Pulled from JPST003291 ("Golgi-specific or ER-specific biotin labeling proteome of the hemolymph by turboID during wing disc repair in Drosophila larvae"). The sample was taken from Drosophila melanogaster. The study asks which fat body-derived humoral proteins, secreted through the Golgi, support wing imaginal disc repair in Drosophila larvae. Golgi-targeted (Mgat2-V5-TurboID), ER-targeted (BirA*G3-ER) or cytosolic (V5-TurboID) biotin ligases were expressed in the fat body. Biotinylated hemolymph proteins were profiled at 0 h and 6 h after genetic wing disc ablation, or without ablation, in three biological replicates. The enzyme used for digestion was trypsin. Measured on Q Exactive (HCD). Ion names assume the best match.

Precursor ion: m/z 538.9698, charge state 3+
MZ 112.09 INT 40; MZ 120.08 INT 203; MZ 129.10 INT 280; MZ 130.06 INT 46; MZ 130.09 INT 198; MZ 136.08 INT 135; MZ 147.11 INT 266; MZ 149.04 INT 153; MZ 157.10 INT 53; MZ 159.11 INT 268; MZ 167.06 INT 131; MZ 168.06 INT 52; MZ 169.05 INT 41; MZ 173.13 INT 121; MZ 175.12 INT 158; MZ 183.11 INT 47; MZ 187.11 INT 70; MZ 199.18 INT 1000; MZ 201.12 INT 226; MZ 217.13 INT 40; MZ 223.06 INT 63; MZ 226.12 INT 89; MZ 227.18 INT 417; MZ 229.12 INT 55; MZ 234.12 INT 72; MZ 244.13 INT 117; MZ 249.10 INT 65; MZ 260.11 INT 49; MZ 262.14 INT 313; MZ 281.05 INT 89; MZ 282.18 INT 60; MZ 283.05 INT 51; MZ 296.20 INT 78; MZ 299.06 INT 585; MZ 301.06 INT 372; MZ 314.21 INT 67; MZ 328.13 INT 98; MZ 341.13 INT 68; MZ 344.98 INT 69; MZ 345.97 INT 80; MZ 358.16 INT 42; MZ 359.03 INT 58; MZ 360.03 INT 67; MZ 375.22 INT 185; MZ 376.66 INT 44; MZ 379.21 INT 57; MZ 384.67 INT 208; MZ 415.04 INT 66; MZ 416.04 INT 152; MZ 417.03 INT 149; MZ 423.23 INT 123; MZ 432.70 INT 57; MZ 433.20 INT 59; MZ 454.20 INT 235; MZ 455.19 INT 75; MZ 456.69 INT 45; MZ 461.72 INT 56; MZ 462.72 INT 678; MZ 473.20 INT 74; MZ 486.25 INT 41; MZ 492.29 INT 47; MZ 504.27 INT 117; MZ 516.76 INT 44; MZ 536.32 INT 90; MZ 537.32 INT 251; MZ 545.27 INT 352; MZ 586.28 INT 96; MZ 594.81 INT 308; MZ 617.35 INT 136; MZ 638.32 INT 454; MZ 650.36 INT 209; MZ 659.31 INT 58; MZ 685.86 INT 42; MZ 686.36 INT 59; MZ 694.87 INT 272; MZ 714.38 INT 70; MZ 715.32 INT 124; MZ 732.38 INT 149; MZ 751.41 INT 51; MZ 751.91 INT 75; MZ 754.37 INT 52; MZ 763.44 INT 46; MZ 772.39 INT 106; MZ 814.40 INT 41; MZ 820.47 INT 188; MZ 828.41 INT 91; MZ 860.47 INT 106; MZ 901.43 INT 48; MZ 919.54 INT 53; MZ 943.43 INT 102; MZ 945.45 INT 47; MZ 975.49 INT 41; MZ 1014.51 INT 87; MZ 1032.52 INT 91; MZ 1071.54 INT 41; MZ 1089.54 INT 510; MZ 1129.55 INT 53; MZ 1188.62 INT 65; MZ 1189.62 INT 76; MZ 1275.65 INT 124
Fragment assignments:
| m/z | ion |
|---|---|
| 147.11 | y1 |
| 262.14 | y2 |
| 375.22 | y3 |
| 504.27 | y4 |
| 617.35 | y5 |
| 732.38 | y6 |
| 860.47 | y7 |
| 975.49 | y8 |
| 1032.52 | y9 |
| 516.76 | y9²⁺ |
| 1089.54 | y10 |
| 545.27 | y10²⁺ |
| 1188.62 | y11 |
| 594.81 | y11²⁺ |
| 1275.65 | y12 |
| 638.32 | y12²⁺ |
| 694.87 | y13²⁺ |
| 751.41 | y14²⁺ |
| 227.18 | b2 |
| 129.10 | y1-H2O |
| 130.09 | y1-NH3 |
| 244.13 | y2-H2O |
| 486.25 | y4-H2O |
| 1014.51 | y9-H2O |
| 1071.54 | y10-H2O |
| 685.86 | y13-H2O²⁺ |
| 199.18 | a2 |
| 157.10 | int. VG |
| 159.11 | int. SV-CO |
| 173.13 | int. LS-CO |
| 183.11 | int. LS-H2O |
| 187.11 | int. SV |
| 201.12 | int. LS |
| 229.12 | int. DI |
| 296.20 | int. LLS-H2O |
| 314.21 | int. LLS |
| 686.36 | y13-H2O²⁺+i |
| 751.91 | y14²⁺+i |
| 1189.62 | y11+i |
Putative IDs:
1. ILLSVGGDKDIELDK (confidence 0.99)
PTMs: none
Elemental formula: C71H123N17O25
Calculated monoisotopic mass: 1613.8876 Da
Backbone bonds with an ion: 14 of 14
Source protein: Imaginal disk growth factor 6 (Idgf6, Q23997)
Position in protein: 108-122
Protein's organism: Drosophila melanogaster
Measured neutral mass: 1613.888 Da